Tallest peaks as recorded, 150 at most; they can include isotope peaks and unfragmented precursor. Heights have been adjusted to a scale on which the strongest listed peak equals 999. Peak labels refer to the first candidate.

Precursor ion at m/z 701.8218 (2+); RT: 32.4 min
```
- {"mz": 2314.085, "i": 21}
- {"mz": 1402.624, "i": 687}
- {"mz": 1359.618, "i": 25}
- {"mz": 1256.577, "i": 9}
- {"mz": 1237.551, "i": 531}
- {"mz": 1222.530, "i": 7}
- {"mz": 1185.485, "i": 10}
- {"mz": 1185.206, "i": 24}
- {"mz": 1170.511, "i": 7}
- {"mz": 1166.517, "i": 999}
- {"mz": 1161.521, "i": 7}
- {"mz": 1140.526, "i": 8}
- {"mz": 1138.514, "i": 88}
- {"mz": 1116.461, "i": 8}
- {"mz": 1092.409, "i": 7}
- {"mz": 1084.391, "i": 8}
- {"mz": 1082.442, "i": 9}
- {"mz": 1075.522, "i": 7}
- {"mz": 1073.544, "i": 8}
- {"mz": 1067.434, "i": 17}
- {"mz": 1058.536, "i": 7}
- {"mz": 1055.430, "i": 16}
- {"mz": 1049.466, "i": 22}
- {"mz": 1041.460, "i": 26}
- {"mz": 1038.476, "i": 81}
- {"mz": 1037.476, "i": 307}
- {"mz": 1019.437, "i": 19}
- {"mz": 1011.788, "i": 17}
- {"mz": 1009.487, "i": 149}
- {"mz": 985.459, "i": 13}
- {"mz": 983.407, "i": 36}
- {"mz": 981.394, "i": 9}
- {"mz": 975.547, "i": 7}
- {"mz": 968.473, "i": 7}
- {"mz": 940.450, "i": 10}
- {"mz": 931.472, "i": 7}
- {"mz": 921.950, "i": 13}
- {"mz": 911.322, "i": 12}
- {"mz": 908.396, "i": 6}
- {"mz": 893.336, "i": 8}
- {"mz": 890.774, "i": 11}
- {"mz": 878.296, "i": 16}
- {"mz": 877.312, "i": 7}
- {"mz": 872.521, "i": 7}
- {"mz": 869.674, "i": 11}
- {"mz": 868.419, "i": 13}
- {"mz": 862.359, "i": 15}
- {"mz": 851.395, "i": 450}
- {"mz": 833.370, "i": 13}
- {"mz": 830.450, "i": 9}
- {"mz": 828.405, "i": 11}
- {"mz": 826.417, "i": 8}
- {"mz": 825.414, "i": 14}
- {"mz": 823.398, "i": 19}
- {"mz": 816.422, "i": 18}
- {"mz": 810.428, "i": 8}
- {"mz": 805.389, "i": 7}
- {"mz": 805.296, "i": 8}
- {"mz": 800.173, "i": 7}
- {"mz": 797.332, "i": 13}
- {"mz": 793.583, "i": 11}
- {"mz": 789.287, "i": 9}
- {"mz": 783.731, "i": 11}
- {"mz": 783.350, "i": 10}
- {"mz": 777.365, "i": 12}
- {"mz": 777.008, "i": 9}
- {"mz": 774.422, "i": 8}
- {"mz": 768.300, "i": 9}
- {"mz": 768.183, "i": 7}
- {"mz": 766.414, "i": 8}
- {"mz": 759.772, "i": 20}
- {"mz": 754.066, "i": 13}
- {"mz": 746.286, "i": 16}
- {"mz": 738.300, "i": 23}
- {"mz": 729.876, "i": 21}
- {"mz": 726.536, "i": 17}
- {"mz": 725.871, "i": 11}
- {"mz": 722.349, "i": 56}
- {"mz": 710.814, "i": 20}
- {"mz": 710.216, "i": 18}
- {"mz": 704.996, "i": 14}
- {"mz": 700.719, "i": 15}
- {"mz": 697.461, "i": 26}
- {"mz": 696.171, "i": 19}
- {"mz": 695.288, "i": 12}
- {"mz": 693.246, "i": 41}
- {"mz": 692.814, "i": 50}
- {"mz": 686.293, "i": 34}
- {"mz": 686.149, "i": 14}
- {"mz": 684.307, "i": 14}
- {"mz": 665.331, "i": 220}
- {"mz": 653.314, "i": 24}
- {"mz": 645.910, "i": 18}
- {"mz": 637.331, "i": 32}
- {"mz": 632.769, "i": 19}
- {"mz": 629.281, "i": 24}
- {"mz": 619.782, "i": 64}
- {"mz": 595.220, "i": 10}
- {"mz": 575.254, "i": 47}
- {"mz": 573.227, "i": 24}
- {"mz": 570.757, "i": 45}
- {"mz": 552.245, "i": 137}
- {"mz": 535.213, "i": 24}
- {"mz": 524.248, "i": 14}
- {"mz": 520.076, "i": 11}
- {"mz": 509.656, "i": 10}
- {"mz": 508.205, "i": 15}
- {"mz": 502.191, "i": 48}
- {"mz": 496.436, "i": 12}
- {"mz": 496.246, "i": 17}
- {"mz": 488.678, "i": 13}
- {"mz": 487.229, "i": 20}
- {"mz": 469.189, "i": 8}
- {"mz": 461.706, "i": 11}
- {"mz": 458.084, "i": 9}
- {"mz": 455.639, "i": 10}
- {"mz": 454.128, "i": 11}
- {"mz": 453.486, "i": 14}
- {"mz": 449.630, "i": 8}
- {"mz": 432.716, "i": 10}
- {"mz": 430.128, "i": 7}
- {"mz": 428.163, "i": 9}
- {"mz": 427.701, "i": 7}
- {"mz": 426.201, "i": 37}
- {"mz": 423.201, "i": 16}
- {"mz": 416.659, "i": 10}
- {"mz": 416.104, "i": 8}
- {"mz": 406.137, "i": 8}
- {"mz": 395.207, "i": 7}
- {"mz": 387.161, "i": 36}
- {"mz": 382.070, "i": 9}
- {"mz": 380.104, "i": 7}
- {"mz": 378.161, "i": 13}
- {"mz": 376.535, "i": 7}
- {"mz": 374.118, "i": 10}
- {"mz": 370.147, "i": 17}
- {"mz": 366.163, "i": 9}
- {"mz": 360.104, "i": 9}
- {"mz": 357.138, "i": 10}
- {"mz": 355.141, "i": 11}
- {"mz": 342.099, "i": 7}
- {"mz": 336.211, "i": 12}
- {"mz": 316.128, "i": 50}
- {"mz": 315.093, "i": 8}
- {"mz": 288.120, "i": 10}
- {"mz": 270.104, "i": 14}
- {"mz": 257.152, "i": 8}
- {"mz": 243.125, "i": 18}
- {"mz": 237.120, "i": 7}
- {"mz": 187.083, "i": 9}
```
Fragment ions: 237.120 [y2 +AF], 366.163 [y3 +E], 738.300 [y6 +GEW], 423.201 [b3 +REH], 552.245 [b4 +E], 665.331 [b5 +I], 722.349 [b6 +G], 851.395 [b7 +E], 426.201 [b7^2], 1037.476 [b8 +W], 1166.517 [b9 +E], 1237.551 [b10 +A], 535.213 [b4-NH3], 833.370 [b7-H2O], 575.254 [b9-NH3^2], 395.207 [a3], 524.248 [a4], 637.331 [a5], 823.398 [a7], 1009.487 [a8], 1138.514 [a9], 692.814 [parent-H2O^2], 1402.624 [parent], 316.128 [int(EW)], 387.161 [int(WEA)], 502.191 [int(GEWE)], 1038.476 [b8 iso1]
Proposed sequence: REHEIGEWEAF (firm)
Modifications: none; Elemental formula: C63H87N17O20; Calculated mass: 1401.6313 Da; Share of listed intensity explained: 71%; Bond coverage: 8 of 10; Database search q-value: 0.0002; From protein: Ras association domain-containing protein 3 (RASSF3, Q86WH2)

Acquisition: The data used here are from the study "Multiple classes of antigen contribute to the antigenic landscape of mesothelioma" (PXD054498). The analysed material came from Homo sapiens. The study maps the HLA class I immunopeptidome of mesothelioma to find candidate vaccine antigens such as cancer-testis antigens, endogenous retrovirus peptides and modified peptides. This deposit holds four pleural effusion cell samples, one per patient with epithelioid mesothelioma, each analysed once; there is no control group. Experimental condition: material: pleural effusion cells; clinical group: epithelioid malignant pleural mesothelioma; extract: HLA class I peptides (W6/32 immunoprecipitation). The peptides were analyzed without enzymatic digestion. Note that the instrument was Bruker Daltonics timsTOF series.